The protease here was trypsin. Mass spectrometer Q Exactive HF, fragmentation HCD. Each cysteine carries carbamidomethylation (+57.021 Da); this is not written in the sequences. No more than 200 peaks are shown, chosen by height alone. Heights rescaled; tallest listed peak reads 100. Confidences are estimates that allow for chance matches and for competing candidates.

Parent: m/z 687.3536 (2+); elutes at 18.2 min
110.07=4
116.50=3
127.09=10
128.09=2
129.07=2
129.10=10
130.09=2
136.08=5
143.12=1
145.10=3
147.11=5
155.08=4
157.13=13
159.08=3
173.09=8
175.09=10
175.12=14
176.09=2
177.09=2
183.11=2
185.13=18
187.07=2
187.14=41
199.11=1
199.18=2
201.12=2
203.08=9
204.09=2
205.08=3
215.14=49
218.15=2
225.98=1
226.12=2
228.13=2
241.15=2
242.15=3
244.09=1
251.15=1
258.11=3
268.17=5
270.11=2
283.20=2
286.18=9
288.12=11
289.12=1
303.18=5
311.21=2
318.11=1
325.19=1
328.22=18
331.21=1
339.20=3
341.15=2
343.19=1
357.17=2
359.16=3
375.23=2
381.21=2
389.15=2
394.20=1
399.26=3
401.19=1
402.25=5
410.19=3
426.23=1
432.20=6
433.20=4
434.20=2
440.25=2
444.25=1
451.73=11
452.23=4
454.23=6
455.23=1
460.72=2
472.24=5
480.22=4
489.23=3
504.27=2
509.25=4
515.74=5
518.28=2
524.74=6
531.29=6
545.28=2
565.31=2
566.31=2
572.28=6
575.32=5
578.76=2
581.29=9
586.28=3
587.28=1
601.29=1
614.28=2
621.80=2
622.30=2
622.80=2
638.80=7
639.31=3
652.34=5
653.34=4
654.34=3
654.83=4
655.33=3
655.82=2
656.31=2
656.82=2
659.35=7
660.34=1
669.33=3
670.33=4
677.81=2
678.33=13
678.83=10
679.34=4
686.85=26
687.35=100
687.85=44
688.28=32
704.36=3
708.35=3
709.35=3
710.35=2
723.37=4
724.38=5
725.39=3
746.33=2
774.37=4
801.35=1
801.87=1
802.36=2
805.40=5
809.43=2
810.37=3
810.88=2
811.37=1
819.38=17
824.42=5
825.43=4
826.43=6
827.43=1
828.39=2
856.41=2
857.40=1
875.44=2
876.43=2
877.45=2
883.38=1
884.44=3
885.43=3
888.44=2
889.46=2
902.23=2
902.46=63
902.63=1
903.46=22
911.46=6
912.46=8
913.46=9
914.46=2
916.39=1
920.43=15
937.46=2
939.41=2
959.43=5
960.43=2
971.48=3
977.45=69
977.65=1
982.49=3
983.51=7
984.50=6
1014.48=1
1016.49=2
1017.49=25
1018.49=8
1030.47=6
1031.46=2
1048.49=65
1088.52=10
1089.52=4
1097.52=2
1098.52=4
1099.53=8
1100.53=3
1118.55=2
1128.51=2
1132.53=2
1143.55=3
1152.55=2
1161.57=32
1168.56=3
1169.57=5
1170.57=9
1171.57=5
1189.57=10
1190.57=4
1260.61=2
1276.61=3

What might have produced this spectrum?
LATADPTEAEISR (confidence 0.99)

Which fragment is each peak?
157.13 a2 | 175.12 y1 | 185.13 b2 | 268.17 b3-H2O | 286.18 b3 | 288.12 internal-TAD | 339.20 b4-H2O | 359.16 internal-ATAD | 375.23 y3 | 394.20 y7-H2O 2+ | 444.25 a5 | 451.73 y8 2+ | 454.23 b5-H2O | 472.24 b5 | 504.27 y4 | 509.25 y9 2+ | 575.32 y5 | 586.28 y11-H2O 2+ | 621.80 y12-H2O 2+ | 622.30 y12-H2O 2+ M+1 | 622.80 y12-H2O 2+ M+2 | 652.34 b7-H2O | 670.33 b7 | 687.35 p 2+ | 687.85 p 2+ M+1 | 704.36 y6 | 805.40 y7 | 884.44 y8-H2O | 885.43 y8-NH3 | 902.46 y8 | 903.46 y8 M+1 | 1017.49 y9 | 1018.49 y9 M+1 | 1088.52 y10 | 1089.52 y10 M+1 | 1189.57 y11 | 1190.57 y11 M+1 | 1260.61 y12

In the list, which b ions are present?
b2, b3, b5 and b7.

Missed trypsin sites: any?
None present.

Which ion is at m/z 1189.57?
m/z 1189.57 is labelled y11, which refers to the last 11 residues (TADPTEAEISR), charge 1+.